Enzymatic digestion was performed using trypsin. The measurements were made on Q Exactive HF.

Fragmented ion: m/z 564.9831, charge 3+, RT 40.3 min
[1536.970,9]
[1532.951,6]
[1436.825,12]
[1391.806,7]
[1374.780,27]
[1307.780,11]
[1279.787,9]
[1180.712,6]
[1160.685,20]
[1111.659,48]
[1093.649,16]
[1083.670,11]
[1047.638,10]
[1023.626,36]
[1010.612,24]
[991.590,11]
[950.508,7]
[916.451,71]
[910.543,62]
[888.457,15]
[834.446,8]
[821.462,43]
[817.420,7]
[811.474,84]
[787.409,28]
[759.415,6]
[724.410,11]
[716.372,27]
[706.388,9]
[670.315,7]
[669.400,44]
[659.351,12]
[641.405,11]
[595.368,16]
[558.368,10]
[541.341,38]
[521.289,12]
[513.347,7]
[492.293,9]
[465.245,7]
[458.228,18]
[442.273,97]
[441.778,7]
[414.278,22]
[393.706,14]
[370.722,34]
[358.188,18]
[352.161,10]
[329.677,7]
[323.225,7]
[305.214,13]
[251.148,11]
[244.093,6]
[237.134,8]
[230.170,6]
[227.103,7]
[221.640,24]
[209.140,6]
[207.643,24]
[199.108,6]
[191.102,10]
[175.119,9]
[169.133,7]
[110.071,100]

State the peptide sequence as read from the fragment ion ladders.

Precursor m/z 564.9831, charge 3+, neutral mass 1691.927 Da.

b ions in order from the N-terminus, measured from a proton (1.007):
b1 442.273: +441.266 = H with the terminal +304.21
b2 541.341: +99.068 = V
b3 669.400: +128.059 = Q
b5 811.474: +142.074 = tentatively A + A
b6 910.543: +99.069 = V
b7 1023.626: +113.083 = L/I
b8 1160.685: +137.059 = H
b10 1374.780: +214.095 = a gap, perhaps D + V
Last b ion to MH+ minus water: 300.14 = a gap, left open

These steps get as far as (tmtpro)-HVQ[142.074 Da]VLH[214.095 Da][300.14 Da], leaving the gaps open. Each L may be isoleucine.

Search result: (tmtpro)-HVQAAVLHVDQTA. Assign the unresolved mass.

142.074 = AA (calculated 142.074)
214.095 = VD (calculated 214.095)
300.14 = QTA (calculated 300.143)
Its calculated mass is 1691.928 Da, and the precursor gives 1691.927.

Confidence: high
Marked peaks: 110.071 imm H; 442.273 b1; 811.474 b5; 910.543 b6; 669.400 b3; 541.341 b2; 1023.626 b7; 370.722 b4++; 1374.780 b10; 221.640 b1++; 414.278 a1; 1160.685 b8; 305.214 intact tag; 251.148 int(LH); 641.405 a3; 352.161 int(HVD); 191.102 y2; 237.134 int(HV); 670.315 y6; 465.245 int(LHVD); 513.347 a2; 244.093 int(DQ); 209.140 int(HV-CO)